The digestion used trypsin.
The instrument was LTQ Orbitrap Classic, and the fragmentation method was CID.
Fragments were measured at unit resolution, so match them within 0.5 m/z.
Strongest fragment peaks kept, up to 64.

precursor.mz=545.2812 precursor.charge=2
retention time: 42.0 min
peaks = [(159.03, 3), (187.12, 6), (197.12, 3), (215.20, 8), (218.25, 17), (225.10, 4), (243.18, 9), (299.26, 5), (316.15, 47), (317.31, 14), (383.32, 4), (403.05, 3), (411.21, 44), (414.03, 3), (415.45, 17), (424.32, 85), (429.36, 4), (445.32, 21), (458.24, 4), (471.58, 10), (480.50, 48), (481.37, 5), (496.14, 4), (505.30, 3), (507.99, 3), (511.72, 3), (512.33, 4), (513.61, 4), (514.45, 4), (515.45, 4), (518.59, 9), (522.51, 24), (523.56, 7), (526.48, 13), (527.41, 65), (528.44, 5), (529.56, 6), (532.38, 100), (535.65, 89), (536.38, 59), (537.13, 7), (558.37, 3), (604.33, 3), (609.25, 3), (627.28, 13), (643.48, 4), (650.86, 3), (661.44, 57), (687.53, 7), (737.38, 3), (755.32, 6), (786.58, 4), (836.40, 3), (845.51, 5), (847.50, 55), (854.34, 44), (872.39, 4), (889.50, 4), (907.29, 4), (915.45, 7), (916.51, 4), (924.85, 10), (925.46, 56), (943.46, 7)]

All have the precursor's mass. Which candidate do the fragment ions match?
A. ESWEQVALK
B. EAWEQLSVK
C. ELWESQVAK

C, that is, ELWESQVAK. Matches among the b and y ions: 7 for A, 4 for B and 13 for C.

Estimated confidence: very high, 99%
Ion assignments:
m/z 532.38: y5
m/z 424.32: y7^2
m/z 536.38: prec-18^2
m/z 661.44: y6
m/z 925.46: b8-18
m/z 847.50: y7
m/z 411.21: b3-18
m/z 445.32: y4
m/z 218.25: y2
m/z 415.45: y7-18^2
m/z 317.31: y3
m/z 627.28: b5-18
m/z 243.18: b2
m/z 215.20: a2
m/z 755.32: b6-18
m/z 299.26: y3-18
m/z 872.39: b7
m/z 429.36: b3
m/z 643.48: y6-18
m/z 225.10: b2-18
m/z 558.37: b4